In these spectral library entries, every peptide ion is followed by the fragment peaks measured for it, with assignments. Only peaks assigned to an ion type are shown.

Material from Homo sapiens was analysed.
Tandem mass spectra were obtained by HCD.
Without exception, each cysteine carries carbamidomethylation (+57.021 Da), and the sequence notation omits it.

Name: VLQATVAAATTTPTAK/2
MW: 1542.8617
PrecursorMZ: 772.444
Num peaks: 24
129.103 17 y1-H2O
130.087 9 y1-NH3
143.082 6 int(AA)
147.113 15 y1
185.166 15 a2
200.104 13 int(QA)
201.125 9 y2-NH3
213.161 17 b2
270.146 9 int(PTA)
341.219 38 b3
412.255 10 b4
416.251 78 y4
495.298 17 b5-H2O
517.296 10 y5
594.365 30 b6-H2O
657.356 11 y14-H2O(2+)
719.401 33 y7
790.434 48 y8
861.468 56 y9
932.505 100 y10
1031.575 46 y11
1132.621 47 y12
1203.668 13 y13
1331.728 12 y14
ID confidence: very strong, 99%

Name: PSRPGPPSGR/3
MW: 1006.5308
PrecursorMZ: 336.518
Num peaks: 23
112.087 5 Imm-R-NH3
158.093 3 y1-NH3
175.119 13 y1
185.093 2 b2
219.627 2 b4(2+)
248.137 9 b5(2+)
257.143 2 y5(2+)
296.664 9 b6(2+)
319.173 9 y3
334.180 9 y7(2+)
341.194 3 b3
398.215 9 y4-H2O
399.195 2 y4-NH3
412.229 7 y8(2+)
416.225 39 y4
421.221 2 b4-NH3
446.741 5 y9-H2O(2+)
455.747 100 y9(2+)
467.272 6 a5
495.268 39 b5
513.279 2 y5
570.302 3 y6
667.351 12 y7
ID confidence: very strong, 99%